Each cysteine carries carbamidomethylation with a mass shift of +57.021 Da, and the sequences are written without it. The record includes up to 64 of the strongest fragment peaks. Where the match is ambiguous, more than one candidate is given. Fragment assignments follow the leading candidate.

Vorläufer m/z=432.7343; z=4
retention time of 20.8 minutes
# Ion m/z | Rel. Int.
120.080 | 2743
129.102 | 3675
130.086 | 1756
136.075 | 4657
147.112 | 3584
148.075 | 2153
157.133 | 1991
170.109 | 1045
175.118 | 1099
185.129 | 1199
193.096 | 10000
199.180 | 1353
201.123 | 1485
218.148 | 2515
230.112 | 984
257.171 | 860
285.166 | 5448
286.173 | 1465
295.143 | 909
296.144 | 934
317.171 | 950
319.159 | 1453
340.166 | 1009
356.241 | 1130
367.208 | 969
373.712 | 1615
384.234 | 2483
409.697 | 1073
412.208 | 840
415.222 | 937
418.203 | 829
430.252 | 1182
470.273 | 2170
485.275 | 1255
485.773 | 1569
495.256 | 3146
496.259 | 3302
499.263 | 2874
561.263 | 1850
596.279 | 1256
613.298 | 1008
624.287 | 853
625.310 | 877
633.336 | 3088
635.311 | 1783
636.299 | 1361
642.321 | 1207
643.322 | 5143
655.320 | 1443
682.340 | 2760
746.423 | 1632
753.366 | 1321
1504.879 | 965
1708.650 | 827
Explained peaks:
mz,ion
147.112,y1
470.273,y4
633.336,y5
317.171,y5++
746.423,y6
373.712,y6++
430.252,y7++
285.166,b2
384.234,b3
499.263,b4
613.298,b5
129.102,y1-H2O
130.086,y1-NH3
485.275,y8-H2O++
485.773,y8-NH3++
367.208,b3-NH3
596.279,b5-NH3
257.171,a2
356.241,a3
136.075,Imm-Y
Hits:
* RQVDNQQLLYHSVK (confidence 99%)
PTMs: none
Elemental formula: C75H122N24O23
Mass error: -1.9 ppm
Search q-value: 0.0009
Source protein: AP complex subunit beta (apb-1, Q9N4F3)
Protein positions: 898-911
Measured neutral mass: 1726.908 Da
Order not shown by the fragments: R1-Q2, H11-V13

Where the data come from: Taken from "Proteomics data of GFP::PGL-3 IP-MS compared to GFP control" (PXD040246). Species of origin: Caenorhabditis elegans. Sample details: material: embryos; treatment: heat stress (26 °C); extract: GFP-Trap immunoprecipitation. Digested with trypsin. Acquired on Orbitrap Exploris 480 with HCD.